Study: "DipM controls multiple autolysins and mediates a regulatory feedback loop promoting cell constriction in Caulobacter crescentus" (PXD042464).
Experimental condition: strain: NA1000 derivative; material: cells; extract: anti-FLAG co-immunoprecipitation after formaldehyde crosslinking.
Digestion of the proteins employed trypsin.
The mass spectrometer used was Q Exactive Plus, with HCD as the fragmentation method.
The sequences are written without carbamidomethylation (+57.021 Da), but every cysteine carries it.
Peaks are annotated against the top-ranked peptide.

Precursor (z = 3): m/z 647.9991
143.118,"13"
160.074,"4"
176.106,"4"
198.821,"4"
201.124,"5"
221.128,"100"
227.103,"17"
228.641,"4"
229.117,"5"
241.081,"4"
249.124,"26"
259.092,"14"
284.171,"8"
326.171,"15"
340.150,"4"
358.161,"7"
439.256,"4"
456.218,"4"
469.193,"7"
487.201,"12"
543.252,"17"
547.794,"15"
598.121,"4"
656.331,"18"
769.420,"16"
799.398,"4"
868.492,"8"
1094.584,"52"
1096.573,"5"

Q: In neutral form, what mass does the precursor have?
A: 1940.975 Da; that is (m/z − 1.00728) times 3.

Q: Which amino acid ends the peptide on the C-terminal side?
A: Lysine, written K.

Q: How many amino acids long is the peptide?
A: 17 residues long.

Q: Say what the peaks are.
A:
| m/z | ion |
|---|---|
| 201.12 | internal LS |
| 221.13 | a2 |
| 227.10 | internal PE |
| 229.12 | internal LD |
| 241.08 | internal EE-H2O |
| 249.12 | b2 |
| 259.09 | internal EE |
| 284.17 | y2 |
| 326.17 | internal DIP |
| 340.15 | internal ELD-H2O |
| 358.16 | internal ELD |
| 439.26 | internal LDIP |
| 456.22 | y4 |
| 487.20 | internal EELD |
| 543.25 | y5 |
| 547.79 | y10++ |
| 656.33 | y6 |
| 769.42 | y7 |
| 868.49 | y8 |
| 1094.58 | y10 |

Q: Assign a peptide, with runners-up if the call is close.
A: TFEELDIPEVLLSGDHK
Confidence: 99%

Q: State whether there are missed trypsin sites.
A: No.

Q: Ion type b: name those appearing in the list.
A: b2.

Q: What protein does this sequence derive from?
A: tRNA (guanine-N(1)-)-methyltransferase (trmD, Q9ABM9), residues 186 to 202.

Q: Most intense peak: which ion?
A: Peak m/z 221.128 -> a2: the first 2 residues (TF), charge 1+, minus CO.